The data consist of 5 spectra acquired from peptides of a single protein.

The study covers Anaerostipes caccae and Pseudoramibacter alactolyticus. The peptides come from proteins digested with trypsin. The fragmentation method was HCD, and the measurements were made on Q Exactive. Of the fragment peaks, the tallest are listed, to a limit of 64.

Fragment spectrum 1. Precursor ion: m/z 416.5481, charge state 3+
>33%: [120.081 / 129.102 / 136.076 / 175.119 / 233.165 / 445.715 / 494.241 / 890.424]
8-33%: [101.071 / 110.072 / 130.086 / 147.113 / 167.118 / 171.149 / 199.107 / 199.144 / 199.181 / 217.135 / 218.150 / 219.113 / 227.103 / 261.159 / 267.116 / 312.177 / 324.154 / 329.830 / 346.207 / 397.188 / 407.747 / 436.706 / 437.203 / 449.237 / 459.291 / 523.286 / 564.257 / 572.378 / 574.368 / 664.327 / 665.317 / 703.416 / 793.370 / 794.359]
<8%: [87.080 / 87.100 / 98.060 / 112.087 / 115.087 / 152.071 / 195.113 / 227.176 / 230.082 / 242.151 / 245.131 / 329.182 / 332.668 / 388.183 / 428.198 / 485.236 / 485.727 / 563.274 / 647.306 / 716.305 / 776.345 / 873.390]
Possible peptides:
- IFPPETNHHR - confident, 99%
Annotated peaks:
ion	m/z
F immonium	120.081
y7 2+	445.715
a2	233.165
y8 2+	494.241
y7	890.424
y1	175.119
y5	664.327
H immonium	110.072
y6	793.370
y7-NH3 2+	437.203
PE-CO internal	199.107
y5-NH3 2+	324.154
y8 3+	329.830
y3	449.237
b2	261.159
y2	312.177
PE internal	227.103
PP-CO internal	167.118
y6 2+	397.188
FP-CO internal	217.135
y7-H2O 2+	436.706
y4	563.274
FP internal	245.131
y7-NH3	873.390
y6-NH3	776.345
R-NH3 immonium	112.087
y8-H2O 2+	485.236
y5 2+	332.668
y5-NH3	647.306
PP internal	195.113
y6-H2O 2+	388.183
y8-NH3 2+	485.727

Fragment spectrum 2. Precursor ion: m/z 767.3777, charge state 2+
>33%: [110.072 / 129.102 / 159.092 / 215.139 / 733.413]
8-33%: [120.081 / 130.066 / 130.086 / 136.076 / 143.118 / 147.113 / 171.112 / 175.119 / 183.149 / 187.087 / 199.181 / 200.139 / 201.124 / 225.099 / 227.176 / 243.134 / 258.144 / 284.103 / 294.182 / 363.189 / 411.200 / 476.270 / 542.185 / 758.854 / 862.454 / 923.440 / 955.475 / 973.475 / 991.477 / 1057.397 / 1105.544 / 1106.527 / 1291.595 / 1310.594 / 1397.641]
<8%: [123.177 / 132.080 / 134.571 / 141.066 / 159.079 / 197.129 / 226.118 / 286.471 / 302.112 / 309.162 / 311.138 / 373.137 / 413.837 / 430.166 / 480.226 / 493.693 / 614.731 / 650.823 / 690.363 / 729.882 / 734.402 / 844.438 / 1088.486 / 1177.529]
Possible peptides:
- ELWNEEGSILSEK - confident, 99%
Annotated peaks:
ion	m/z
W immonium	159.092
y1-H2O	129.102
a2	215.139
y7	733.413
y1	147.113
y10	1105.544
y3	363.189
y8	862.454
y11	1291.595
y9	991.477
y4	476.270
IL internal	227.176
IL-CO internal	199.181
y1-NH3	130.086
b3-H2O	411.200
b2	243.134
y9-H2O	973.475
SI internal	201.124
p-NH3 2+	758.854
y2-H2O	258.144
y8-H2O	844.438
NEE internal	373.137

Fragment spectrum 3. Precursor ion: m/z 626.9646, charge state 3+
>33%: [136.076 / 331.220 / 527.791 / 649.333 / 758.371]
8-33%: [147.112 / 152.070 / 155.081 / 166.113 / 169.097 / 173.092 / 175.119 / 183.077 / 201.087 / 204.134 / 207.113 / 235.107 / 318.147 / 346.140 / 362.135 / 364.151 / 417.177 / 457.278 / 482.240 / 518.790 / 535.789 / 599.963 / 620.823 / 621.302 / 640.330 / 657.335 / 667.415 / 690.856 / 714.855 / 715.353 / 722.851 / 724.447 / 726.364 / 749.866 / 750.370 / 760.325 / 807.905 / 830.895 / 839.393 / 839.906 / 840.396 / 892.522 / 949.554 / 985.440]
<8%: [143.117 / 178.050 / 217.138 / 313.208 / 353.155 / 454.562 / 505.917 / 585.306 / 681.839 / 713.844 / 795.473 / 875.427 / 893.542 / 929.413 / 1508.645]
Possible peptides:
- EAYAM(+15.99)GADHGTLISDRR - confident, 99%
Annotated peaks:
ion	m/z
y9 2+	527.791
y12 2+	649.333
Y immonium	136.076
y14 2+	758.371
y2	331.220
a2	173.092
y1	175.119
y13 2+	722.851
b2	201.087
b3-H2O	346.140
y15 2+	839.906
y13-CH4SO 2+	690.856
b2-H2O	183.077
y2 2+	166.113
y9-H2O 2+	518.790
y15-CH4SO 2+	807.905
y12-H2O 2+	640.330
b4-H2O	417.177
AY internal	235.107
AY-CO internal	207.113
y11 2+	620.823
b3	364.151
y15-H2O 2+	830.895
y2-H2O	313.208
y14 3+	505.917
y13-H2O 2+	713.844
y10 2+	585.306
y16 2+	875.427

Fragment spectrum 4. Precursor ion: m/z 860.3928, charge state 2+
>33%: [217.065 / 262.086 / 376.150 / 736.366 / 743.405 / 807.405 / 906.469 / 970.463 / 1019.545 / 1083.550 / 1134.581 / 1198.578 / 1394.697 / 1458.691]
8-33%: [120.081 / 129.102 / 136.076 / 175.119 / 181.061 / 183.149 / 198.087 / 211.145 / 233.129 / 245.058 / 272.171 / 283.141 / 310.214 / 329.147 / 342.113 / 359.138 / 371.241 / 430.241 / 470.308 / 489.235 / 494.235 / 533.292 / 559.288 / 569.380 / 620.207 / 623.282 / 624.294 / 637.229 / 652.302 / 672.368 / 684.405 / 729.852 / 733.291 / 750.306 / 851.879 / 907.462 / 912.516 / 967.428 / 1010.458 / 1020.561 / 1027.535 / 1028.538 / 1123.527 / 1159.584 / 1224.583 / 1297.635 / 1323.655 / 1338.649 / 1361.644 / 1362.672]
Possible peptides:
- M(+15.99)NPYDLYALETAM(+15.99)R - confident, 99%
Annotated peaks:
ion	m/z
y12-CH4SO	1394.697
b2	262.086
y8-CH4SO	906.469
y12	1458.691
y8	970.463
PYD internal	376.150
y7	807.405
y10	1198.578
y7-CH4SO	743.405
y10-CH4SO	1134.581
y9	1083.550
y6	736.366
y5	623.282
y11-CH4SO	1297.635
y11	1361.644
y12 2+	729.852
y6-CH4SO	672.368
b5-NH3	620.207
b5	637.229
b2-CH4SO	198.087
PYDL internal	489.235
b3	359.138
y5-CH4SO	559.288
b2-NH3	245.058
y4-CH4SO	430.241
b6-NH3	733.291
b3-NH3	342.113
y1	175.119
b6	750.306
Y immonium	136.076
y4	494.235
p-NH3 2+	851.879
PYDLY internal	652.302

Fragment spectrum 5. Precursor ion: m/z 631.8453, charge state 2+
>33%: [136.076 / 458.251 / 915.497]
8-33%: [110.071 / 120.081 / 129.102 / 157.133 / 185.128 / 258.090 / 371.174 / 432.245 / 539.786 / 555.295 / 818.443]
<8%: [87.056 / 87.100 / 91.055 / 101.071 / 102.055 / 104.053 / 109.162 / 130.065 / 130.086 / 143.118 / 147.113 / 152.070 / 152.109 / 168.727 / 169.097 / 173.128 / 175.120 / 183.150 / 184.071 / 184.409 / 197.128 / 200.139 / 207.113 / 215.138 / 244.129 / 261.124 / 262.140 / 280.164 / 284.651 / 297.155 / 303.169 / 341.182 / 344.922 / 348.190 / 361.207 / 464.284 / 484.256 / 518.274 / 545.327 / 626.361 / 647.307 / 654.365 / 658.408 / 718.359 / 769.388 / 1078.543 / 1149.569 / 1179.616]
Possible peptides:
- IAYPC(+57.02)LLAVDK - confident, 99%
Annotated peaks:
ion	m/z
Y immonium	136.076
y8	915.497
y8 2+	458.251
b2	185.128
a2	157.133
y1-H2O	129.102
y7	818.443
PC(+57.02)L internal	371.174
y9 2+	539.786
PC(+57.02) internal	258.090
y4	432.245
PC(+57.02)LLA internal	555.295
PC(+57.02)LL internal	484.256
y9	1078.543
y2	262.140
y6	658.408
y1	147.113
y5	545.327
y1-NH3	130.086
b6	718.359
PC(+57.02)LLAV internal	654.365
b3	348.190
y2-H2O	244.129
YP internal	261.124
y3	361.207

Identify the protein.
Electron transfer flavoprotein small subunit (ANACAC_01351, B0MCQ9, Anaerostipes caccae).

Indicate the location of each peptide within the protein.
MNPYDLYALETAMR (58-71), EAYAMGADHGTLISDRR (96-112), IAYPCLLAVDK (194-204), IFPPETNHHR (253-262), ELWNEEGSILSEK (263-275).

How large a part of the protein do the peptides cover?
65 of its 286 residues (23%).